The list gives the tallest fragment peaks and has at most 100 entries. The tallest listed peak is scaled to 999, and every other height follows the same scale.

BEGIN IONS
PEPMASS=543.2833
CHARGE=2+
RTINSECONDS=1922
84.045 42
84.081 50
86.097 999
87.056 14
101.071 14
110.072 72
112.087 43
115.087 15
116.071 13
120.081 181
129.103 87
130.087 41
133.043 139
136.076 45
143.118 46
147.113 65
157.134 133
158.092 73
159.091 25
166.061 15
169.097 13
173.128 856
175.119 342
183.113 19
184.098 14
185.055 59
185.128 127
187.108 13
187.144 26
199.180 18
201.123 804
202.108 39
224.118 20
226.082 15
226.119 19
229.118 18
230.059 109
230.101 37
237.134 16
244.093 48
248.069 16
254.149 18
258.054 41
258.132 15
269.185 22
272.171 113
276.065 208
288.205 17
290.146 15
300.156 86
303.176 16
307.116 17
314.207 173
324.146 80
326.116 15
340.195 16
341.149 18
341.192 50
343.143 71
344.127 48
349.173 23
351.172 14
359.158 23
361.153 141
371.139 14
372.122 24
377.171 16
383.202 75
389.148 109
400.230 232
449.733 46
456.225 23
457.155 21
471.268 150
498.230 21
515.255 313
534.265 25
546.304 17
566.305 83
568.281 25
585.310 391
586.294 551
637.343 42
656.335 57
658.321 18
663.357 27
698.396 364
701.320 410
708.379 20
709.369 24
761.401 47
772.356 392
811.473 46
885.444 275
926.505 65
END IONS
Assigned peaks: y1 +R (175.119) | y2 +D (290.146) | y4 +PQ (515.255) | y5 +A (586.294) | y6 +D (701.320) | y7 +A (772.356) | y8 +L (885.444) | b2 +SL (201.123) | b3 +L (314.207) | y1-NH3 (158.092) | y4-NH3 (498.230) | y5-H2O (568.281) | b2-H2O (183.113) | a2 (173.128) | internal LA-CO (157.134) | internal AP (169.097) | internal LA (185.128) | internal PQ (226.119) | internal QD (244.093) | internal LAD (300.156) | Q-NH3 immonium (84.045) | L/I immonium (86.097) | Q immonium (101.071) | R-NH3 immonium (112.087)
Proposed sequence: SLLADAPQDR - 99%
Chemical formula: C45H76N14O17 | Precursor mass error: +0.7 ppm | Intensity explained: 58% | Organism: Myxococcus xanthus | Measured neutral mass: 1084.552 Da | Order taken from the database: S1-L2, P7-Q8

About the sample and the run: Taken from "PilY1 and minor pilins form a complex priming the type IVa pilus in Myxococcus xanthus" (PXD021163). The sample under study is from Myxococcus xanthus DK 1622. Sample details: strain: DK1622 derivative. Digestion of the proteins employed trypsin. The spectra were recorded on Q Exactive.